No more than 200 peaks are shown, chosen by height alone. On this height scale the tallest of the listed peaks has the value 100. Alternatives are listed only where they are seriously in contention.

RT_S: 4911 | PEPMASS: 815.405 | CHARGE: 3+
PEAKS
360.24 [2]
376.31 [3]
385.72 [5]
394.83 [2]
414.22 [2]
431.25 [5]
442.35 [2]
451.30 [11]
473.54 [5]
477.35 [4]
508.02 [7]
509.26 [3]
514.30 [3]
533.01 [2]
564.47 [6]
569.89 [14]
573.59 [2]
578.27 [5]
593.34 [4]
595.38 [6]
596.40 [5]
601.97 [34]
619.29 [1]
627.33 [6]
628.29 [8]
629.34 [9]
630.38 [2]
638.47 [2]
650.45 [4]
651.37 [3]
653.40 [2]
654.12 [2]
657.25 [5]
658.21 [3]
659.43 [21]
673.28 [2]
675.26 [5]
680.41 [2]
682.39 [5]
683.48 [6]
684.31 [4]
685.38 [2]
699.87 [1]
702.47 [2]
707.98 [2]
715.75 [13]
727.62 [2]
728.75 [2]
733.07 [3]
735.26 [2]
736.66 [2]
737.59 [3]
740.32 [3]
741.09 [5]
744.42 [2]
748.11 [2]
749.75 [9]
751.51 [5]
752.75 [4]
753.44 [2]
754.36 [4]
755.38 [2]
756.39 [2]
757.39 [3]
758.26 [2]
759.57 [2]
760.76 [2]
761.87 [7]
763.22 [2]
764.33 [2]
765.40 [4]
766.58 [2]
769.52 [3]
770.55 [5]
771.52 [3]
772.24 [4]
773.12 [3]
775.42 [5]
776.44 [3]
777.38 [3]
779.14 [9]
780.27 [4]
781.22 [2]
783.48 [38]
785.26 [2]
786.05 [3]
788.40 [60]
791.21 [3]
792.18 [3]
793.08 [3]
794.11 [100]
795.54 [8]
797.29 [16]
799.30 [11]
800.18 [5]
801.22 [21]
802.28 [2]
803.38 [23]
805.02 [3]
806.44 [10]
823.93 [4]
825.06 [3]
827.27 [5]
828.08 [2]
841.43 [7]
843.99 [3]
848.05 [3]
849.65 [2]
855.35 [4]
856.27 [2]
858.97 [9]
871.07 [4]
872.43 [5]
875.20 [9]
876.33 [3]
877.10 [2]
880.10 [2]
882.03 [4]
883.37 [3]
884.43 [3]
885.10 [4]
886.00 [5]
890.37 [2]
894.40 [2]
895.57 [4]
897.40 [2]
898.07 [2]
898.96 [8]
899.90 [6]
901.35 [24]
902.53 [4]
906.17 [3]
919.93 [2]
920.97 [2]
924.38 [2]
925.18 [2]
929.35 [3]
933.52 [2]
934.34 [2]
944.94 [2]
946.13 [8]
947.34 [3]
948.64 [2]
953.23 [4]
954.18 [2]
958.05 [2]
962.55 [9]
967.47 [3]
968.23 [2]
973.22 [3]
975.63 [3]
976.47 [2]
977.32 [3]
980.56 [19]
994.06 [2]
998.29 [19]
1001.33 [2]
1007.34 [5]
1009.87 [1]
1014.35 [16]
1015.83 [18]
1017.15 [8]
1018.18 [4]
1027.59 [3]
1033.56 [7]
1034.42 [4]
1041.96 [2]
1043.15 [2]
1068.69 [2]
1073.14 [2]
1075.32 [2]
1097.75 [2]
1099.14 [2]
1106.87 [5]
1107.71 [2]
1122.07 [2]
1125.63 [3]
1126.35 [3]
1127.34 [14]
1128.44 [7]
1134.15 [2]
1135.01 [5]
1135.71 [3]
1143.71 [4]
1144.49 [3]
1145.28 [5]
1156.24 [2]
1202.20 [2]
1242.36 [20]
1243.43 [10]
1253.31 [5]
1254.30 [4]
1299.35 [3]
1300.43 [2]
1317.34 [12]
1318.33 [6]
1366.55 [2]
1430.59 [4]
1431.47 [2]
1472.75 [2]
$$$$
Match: [+229.1629]-C[+57.0215]SPTLLLLN[+0.9840]GQAAC[+57.0215]HM[+15.9949]AQGR
Match confidence: high, 98%
Modified residues: a TMT 6/10/11-plex tag on the N-terminus, carbamidomethylation on C1, deamidation on N9, carbamidomethylation on C14 and oxidation on M16
Calculated monoisotopic mass: 2443.1973 Da
Explained intensity: 26%
Cleavages seen: 10 of 19
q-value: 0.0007
Observed mass: 2443.193 Da
Order not fixed by the main ion series: C1-T4, C14-R20
Fragment ions:
mz,ion
451.30,b6++
601.97,y11++
659.43,y12++
675.26,b4
715.75,y13++
749.75,b12++
788.40,b5
875.20,y7
876.33,y7 M+1
901.35,b6
902.53,b6 M+1
998.29,b16-H2O++
1014.35,b7
1017.15,y9
1018.18,y9 M+1
1145.28,y10
1242.36,b9
1243.43,b9 M+1
1317.34,y12
1318.33,y12 M+1

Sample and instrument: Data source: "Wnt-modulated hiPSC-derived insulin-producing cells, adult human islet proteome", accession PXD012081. Species of origin: Homo sapiens. Conditions of this sample: run type: fraction series; material: hiPSC-derived pancreatic endocrine cells and adult pancreatic islets (mixed in TMT pool); extract: basic pH reversed-phase peptide fraction. The proteins were cleaved with trypsin. The peptide ions were fragmented by CID; the mass spectrometer was Orbitrap Fusion. The fragment scans are low resolution (about ±0.5 m/z).